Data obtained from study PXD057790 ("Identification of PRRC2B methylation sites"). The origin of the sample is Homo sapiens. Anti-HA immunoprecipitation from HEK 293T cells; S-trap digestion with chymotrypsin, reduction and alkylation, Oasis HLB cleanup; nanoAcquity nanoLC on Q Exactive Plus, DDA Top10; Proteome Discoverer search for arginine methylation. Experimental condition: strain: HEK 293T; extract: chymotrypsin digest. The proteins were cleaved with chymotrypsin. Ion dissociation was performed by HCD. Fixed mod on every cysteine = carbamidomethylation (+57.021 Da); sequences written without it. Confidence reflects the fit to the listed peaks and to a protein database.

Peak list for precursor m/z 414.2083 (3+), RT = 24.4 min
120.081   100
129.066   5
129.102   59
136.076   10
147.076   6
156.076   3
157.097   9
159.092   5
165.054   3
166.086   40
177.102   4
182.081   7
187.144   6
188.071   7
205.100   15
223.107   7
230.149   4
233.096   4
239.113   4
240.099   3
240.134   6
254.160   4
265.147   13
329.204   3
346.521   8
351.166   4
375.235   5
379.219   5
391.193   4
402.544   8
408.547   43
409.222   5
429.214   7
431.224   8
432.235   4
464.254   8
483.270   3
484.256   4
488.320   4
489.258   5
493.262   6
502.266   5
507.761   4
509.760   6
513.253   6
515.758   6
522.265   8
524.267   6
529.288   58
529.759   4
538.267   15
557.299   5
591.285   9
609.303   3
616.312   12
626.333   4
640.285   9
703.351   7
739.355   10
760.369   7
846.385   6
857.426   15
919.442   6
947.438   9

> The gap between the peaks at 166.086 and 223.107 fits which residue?
Gap 57.021: glycine (G), residue mass 57.021.

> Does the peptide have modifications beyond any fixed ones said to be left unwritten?
None.

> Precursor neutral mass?
1239.603 Da, where the mass equals 3 times (m/z − 1.00728).

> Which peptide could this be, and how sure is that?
{"KTNSAVRTCGF": "firm"}

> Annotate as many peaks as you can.
166.086 y1; 223.107 y2; 640.285 y5; 739.355 y6; 230.149 b2; 431.224 b4; 502.266 b5; 379.219 b7^2+; 509.760 b9^2+; 538.267 b10^2+; 484.256 b5-H2O; 529.759 b10-NH3^2+; 120.081 immonium F

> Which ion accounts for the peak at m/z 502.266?
It is b5 at m/z 502.266: the first 5 residues (KTNSA), charge 1+.

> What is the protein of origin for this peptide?
Eukaryotic translation initiation factor 3 subunit I (EIF3I, Q13347), residues 91 to 101.

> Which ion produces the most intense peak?
m/z 120.081 = immonium F; the immonium ion of phenylalanine.